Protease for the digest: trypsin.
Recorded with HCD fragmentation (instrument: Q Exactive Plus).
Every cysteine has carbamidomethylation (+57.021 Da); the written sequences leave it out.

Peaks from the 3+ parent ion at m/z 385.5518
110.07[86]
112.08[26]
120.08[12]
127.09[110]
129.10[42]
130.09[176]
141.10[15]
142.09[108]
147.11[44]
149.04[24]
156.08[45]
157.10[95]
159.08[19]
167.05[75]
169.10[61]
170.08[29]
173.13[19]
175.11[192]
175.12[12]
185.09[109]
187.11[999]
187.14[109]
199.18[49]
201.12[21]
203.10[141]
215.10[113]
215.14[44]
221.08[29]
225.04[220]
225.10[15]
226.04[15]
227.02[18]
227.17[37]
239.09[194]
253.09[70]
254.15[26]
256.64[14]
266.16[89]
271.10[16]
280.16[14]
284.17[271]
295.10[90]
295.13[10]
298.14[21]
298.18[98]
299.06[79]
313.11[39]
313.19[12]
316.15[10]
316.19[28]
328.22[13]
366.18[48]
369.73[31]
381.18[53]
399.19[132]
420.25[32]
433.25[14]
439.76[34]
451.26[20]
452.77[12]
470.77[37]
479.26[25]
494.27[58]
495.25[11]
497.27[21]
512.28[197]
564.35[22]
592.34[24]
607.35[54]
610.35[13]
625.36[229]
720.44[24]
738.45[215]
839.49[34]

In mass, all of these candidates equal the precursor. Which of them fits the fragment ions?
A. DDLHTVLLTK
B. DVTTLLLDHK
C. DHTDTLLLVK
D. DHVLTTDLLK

DVTTLLLDHK, candidate B. For the b and y ions, the match counts are 1 for A, 14 for B, 2 for C and 3 for D.

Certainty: near certain
Marked peaks: 110.07 -> Imm-H, 129.10 -> y1-H2O, 130.09 -> y1-NH3, 147.11 -> y1, 173.13 -> int. VT-CO, 175.11 -> int. TT-CO, 185.09 -> int. TT-H2O, 187.11 -> a2, 187.14 -> int. TL-CO, 199.18 -> int. LL-CO, 201.12 -> int. VT, 203.10 -> int. TT, 215.10 -> b2, 215.14 -> int. TL, 225.10 -> int. DH-CO, 227.17 -> int. LL, 253.09 -> int. DH, 256.64 -> y4^2+, 266.16 -> y2-H2O, 284.17 -> y2, 298.14 -> b3-H2O, 298.18 -> int. TTL-H2O, 313.19 -> y5^2+, 316.15 -> b3, 316.19 -> int. TTL, 328.22 -> int. TLL, 366.18 -> int. LDH, 369.73 -> y6^2+, 399.19 -> y3, 420.25 -> y7^2+, 470.77 -> y8^2+, 479.26 -> int. LLDH, 494.27 -> y4-H2O, 495.25 -> y4-NH3, 512.28 -> y4, 607.35 -> y5-H2O, 625.36 -> y5, 720.44 -> y6-H2O, 738.45 -> y6, 839.49 -> y7